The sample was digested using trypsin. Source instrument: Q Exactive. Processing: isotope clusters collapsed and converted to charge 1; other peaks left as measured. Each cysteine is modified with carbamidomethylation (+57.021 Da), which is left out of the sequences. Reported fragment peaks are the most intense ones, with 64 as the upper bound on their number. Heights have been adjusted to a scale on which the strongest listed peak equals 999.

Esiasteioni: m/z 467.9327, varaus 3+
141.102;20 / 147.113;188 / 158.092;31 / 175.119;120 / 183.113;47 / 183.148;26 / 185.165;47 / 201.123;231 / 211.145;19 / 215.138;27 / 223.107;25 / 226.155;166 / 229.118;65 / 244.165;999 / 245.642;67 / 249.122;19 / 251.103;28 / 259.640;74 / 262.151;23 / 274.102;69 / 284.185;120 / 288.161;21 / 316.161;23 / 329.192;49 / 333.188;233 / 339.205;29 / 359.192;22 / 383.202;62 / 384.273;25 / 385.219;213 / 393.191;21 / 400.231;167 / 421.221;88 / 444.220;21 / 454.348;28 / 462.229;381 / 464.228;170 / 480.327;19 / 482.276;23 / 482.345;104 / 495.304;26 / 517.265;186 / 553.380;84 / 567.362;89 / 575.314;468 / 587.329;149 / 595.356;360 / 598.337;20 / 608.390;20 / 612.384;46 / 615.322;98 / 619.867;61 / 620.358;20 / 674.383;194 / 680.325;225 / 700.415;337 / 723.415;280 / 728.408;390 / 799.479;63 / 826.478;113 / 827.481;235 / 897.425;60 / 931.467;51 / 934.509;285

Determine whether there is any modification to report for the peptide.
Modifications to report: none.

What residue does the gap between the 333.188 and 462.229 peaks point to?
With a residue mass of 129.043, glutamate (E) matches the gap of 129.041.

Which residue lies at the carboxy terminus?
Arginine, i.e. R.

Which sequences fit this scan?
YTRPPIVLEASR
Est. probability: 0.99
Competing matches: none

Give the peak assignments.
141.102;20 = unknown / 147.113;188 = unknown / 158.092;31 = y1-NH3 / 175.119;120 = y1 / 183.113;47 = unknown / 183.148;26 = unknown / 185.165;47 = unknown / 201.123;231 = unknown / 211.145;19 = unknown / 215.138;27 = unknown / 223.107;25 = y4-NH3^2+ / 226.155;166 = unknown / 229.118;65 = unknown / 244.165;999 = unknown / 245.642;67 = unknown / 249.122;19 = unknown / 251.103;28 = unknown / 259.640;74 = b4^2+ / 262.151;23 = y2 / 274.102;69 = unknown / 284.185;120 = unknown / 288.161;21 = y5^2+ / 316.161;23 = y3-NH3 / 329.192;49 = unknown / 333.188;233 = y3 / 339.205;29 = unknown / 359.192;22 = unknown / 383.202;62 = unknown / 384.273;25 = unknown / 385.219;213 = unknown / 393.191;21 = unknown / 400.231;167 = unknown / 421.221;88 = b3 / 444.220;21 = y4-H2O / 454.348;28 = unknown / 462.229;381 = y4 / 464.228;170 = unknown / 480.327;19 = unknown / 482.276;23 = unknown / 482.345;104 = unknown / 495.304;26 = unknown / 517.265;186 = unknown / 553.380;84 = unknown / 567.362;89 = unknown / 575.314;468 = y5 / 587.329;149 = a5 / 595.356;360 = unknown / 598.337;20 = unknown / 608.390;20 = unknown / 612.384;46 = unknown / 615.322;98 = b5 / 619.867;61 = y11^2+ / 620.358;20 = unknown / 674.383;194 = y6 / 680.325;225 = unknown / 700.415;337 = a6 / 723.415;280 = unknown / 728.408;390 = b6 / 799.479;63 = a7 / 826.478;113 = unknown / 827.481;235 = b7 / 897.425;60 = unknown / 931.467;51 = unknown / 934.509;285 = unknown

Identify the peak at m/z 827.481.
At m/z 827.481: b7, corresponding to the first 7 residues (YTRPPIV), charge 1+.

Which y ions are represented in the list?
y1, y2, y3, y4, y5, y6 and y11.

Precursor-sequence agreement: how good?
The m/z calculates to 467.9331, so the error is -0.9 ppm.

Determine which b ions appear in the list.
b3, b4, b5, b6 and b7.